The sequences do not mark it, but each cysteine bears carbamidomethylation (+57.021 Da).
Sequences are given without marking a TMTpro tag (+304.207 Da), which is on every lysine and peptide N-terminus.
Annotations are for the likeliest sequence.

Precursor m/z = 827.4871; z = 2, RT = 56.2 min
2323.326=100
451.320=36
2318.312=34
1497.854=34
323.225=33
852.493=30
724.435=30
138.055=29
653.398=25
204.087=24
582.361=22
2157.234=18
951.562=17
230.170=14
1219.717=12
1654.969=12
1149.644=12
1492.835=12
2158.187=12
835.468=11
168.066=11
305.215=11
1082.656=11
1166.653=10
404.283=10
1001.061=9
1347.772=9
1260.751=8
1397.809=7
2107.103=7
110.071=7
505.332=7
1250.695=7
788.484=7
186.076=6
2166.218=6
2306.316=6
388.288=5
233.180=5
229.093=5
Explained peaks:
- y1, 451.32
- y8, 1149.64
- y9, 1250.70
- b1, 404.28
- b2, 505.33
- whole tag, 305.22
Peptide matches:
1. VTPSGTQIDK | 90%
Molecular formula: C60[13C]14H126N14[15N]4O23 | Calculated monoisotopic mass: 1652.9594 Da | Precursor mass error: +0.1 ppm | Matched intensity: 12%

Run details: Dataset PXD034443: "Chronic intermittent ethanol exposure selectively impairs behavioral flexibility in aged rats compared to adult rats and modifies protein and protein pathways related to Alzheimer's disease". This sample is of Rattus norvegicus origin. The sample: material: hippocampus; time: young adult (8 weeks old at start); tmt mix: ethanol gavage and water gavage rats; fraction: 4. Protein digestion was performed with trypsin. MS used: Q Exactive HF.